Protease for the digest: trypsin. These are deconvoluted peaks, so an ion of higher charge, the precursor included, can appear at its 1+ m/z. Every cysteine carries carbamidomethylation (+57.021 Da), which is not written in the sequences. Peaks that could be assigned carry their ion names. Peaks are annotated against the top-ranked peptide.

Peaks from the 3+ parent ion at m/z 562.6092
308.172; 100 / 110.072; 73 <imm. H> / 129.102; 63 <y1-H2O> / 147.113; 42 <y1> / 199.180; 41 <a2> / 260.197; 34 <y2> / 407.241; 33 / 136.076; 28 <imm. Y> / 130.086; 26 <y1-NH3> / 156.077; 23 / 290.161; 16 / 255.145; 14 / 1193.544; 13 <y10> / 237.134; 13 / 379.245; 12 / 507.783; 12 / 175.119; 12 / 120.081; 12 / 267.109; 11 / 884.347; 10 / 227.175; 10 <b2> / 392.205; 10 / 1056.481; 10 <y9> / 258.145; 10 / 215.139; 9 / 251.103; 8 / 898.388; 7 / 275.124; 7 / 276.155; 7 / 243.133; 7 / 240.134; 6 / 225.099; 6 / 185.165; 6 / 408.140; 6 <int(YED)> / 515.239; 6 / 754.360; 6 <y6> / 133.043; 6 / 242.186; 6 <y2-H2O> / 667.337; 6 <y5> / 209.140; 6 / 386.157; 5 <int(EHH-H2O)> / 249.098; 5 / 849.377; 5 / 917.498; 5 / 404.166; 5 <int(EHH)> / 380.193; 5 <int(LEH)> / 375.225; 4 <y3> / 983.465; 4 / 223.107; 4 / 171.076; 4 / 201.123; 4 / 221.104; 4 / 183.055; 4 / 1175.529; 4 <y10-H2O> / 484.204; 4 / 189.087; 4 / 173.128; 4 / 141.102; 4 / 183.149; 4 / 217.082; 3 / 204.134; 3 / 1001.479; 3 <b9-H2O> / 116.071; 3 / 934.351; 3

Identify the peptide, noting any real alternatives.
LLEHHSNTSYEDLK
Probability correct: 0.99

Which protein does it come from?
Exocyst complex component 2 (LOC118262775, A0A9R0DUR2, Spodoptera frugiperda), residues 167 to 180 (shared; other genes: 2).

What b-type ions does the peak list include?
b2.